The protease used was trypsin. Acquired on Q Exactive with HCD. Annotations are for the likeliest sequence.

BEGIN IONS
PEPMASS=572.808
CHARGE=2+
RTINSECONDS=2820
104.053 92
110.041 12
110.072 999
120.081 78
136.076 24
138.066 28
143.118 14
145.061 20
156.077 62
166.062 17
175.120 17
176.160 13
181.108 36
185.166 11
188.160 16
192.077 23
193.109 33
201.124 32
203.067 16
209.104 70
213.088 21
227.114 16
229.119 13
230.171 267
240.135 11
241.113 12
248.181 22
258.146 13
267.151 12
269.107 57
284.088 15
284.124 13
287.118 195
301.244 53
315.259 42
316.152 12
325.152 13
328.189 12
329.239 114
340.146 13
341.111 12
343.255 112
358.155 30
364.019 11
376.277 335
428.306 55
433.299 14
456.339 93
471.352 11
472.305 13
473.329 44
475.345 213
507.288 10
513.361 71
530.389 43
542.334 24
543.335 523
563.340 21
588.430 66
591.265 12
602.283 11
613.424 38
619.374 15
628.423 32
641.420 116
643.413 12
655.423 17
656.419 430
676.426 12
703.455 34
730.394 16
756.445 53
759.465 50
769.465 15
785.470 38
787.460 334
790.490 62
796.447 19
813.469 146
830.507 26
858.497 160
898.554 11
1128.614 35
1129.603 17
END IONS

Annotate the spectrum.
287.118  y2
358.155  y3
602.283  y5
329.239  b1
428.306  b2
543.335  b3
656.419  b4
787.460  b5
858.497  b6
269.107  y2-H2O
340.146  y3-H2O
301.244  a1
628.423  a4
759.465  a5
830.507  a6
181.108  AH-CO internal
201.124  DL-CO internal
209.104  AH internal
229.119  DL internal
328.189  VDL internal
104.053  imm M
110.072  imm H
230.171  tag ion

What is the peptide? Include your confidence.
[TMT6plex]-VVDLMAHM [0.95]

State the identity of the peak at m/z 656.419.
The peak at m/z 656.419 comes from b4, that is, the first 4 residues (VVDL), charge 1+.

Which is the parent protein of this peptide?
Glyceraldehyde-3-phosphate dehydrogenase (GAPDH, P04406), residues 324 to 331.

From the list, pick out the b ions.
b1, b2, b3, b4, b5 and b6.

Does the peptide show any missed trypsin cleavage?
Missed cleavages: none.